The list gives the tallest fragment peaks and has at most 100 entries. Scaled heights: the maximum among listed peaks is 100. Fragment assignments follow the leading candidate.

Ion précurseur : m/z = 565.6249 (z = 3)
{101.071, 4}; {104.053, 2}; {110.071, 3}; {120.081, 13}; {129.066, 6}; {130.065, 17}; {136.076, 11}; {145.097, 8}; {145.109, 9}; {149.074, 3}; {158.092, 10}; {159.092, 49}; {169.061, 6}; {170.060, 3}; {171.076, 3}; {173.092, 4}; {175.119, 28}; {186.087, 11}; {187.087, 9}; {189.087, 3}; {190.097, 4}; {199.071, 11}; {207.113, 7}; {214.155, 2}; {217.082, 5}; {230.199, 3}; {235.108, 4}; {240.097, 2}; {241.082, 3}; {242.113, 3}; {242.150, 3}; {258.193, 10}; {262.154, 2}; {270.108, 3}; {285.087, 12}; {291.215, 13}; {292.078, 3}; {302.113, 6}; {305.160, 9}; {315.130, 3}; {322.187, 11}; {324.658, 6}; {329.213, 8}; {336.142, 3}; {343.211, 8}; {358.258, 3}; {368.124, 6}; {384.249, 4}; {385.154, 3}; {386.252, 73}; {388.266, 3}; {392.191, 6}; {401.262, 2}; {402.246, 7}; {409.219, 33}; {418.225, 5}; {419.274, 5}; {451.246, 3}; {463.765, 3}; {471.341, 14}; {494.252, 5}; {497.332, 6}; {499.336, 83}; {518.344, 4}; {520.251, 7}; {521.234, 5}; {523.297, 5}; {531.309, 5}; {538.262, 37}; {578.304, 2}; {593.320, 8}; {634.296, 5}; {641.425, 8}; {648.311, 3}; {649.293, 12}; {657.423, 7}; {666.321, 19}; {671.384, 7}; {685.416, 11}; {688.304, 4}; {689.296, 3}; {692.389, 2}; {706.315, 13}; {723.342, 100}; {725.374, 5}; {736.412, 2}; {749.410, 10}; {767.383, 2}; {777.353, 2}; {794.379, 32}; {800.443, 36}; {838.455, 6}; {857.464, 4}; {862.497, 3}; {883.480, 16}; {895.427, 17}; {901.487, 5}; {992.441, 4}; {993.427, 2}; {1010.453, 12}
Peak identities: y6+ = 723.342 | b3+ = 499.336 | b2+ = 386.252 | Imm-W = 159.092 | y4+ = 538.262 | b5+ = 800.443 | y3+ = 409.219 | y7+ = 794.379 | y1+ = 175.119 | y5+ = 666.321 | y8+ = 895.427 | b6-H2O+ = 883.480 | a3+ = 471.341 | y6-NH3+ = 706.315 | Imm-F = 120.081 | y9+ = 1010.453 | y5-NH3+ = 649.293 | int DT-H2O = 199.071 | y2+ = 322.187 | b4+ = 685.416 | int GQ = 186.087 | b1+ = 258.193 | y1-NH3+ = 158.092 | y2-NH3+ = 305.160 | tag ion = 145.109 | int TA-CO = 145.097 | y4-H2O+ = 520.251 | a4+ = 657.423 | int SF-CO = 207.113 | y3-NH3+ = 392.191 | int WD = 302.113 | int AG = 129.066 | y5-H2O++ = 324.658 | int DT = 217.082 | y4-NH3+ = 521.234 | b6+ = 901.487 | Imm-Q = 101.071 | y9-H2O+ = 992.441 | int SF = 235.108 | int TA = 173.092 | a2+ = 358.258 | a1+ = 230.199 | y5-H2O+ = 648.311 | int QI = 242.150 | int DT-CO = 189.087 | int GQE = 315.130 | y7-NH3+ = 777.353 | int QI-CO = 214.155 | y9-NH3+ = 993.427
Potential peptides:
1. [iTRAQ4plex]-LQIWDTAGQESFR	secure, 99%
Modified residues: an iTRAQ 4-plex tag on the N-terminus | Mass error: -1.0 ppm | Intensity explained: 75% | Backbone bonds with an ion: 12 of 12 | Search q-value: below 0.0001 | Neutral mass: 1693.853 Da | Order not fixed by the main ion series: none

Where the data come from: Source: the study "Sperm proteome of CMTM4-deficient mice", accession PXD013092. Sample organism: Mus musculus. Sample details: material: sperm; itraq mix: Cmtm4 knockout and wild type. Protease: trypsin. Spectra were acquired on Q Exactive.